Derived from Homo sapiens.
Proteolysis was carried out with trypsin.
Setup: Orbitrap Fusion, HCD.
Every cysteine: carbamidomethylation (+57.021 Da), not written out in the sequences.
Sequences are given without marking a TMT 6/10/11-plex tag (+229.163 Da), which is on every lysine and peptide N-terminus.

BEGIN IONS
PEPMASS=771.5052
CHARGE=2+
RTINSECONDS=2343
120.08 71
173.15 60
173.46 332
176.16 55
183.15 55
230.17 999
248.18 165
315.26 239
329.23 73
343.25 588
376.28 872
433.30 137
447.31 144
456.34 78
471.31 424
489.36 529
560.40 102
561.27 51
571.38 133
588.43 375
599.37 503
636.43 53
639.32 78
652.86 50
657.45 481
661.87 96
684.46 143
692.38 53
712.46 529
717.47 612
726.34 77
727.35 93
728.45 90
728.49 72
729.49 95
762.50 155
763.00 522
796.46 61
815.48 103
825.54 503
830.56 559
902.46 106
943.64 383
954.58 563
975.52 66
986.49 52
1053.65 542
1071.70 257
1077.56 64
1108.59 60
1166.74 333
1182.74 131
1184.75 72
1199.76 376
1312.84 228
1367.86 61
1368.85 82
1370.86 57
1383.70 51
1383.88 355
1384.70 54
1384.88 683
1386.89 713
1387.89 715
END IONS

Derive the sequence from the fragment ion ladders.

The neutral mass calculated from the precursor m/z 771.5052 and charge 2+ is 1540.996 Da.

Reading the y ions from the C-terminus, with water plus a proton (19.018) as the start:
y1 376.28: +357.26 = K(+229.16)
y2 489.36: +113.08 = L/I
y3 588.43: +99.07 = V
y4 717.47: +129.04 = E
y5 830.56: +113.09 = L/I
y6 943.64: +113.08 = L/I
y7 1071.70: +128.06 = Q
y8 1199.76: +128.06 = Q
Subtracting the last y ion from MH+: 342.24 = L/I with the terminal +229.16

b ladder as read from the N-terminus, with a proton (1.007) as the base:
b1 343.25: +342.24 = L/I with the terminal +229.16
b2 471.31: +128.06 = Q
b3 599.37: +128.06 = Q
b4 712.46: +113.09 = L/I
b5 825.54: +113.08 = L/I
b6 954.58: +129.04 = E
b7 1053.65: +99.07 = V
b8 1166.74: +113.09 = L/I
Last b ion to MH+ minus water: 357.25 = K(+229.16)

Answer: the peptide is LQQLIEVLK, with calculated mass 1540.996 Da. The mass differences alone cannot distinguish L from I.

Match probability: 99%
Marked peaks:
230.17: cleaved tag
315.26: a1
343.25: b1
376.28: y1
471.31: b2
489.36: y2
571.38: a3
588.43: y3
599.37: b3
684.46: a4
712.46: b4
717.47: y4
762.50: p-H2O^2+
763.00: p-NH3^2+
825.54: b5
830.56: y5
943.64: y6
954.58: b6
1053.65: b7
1071.70: y7
1166.74: b8
1199.76: y8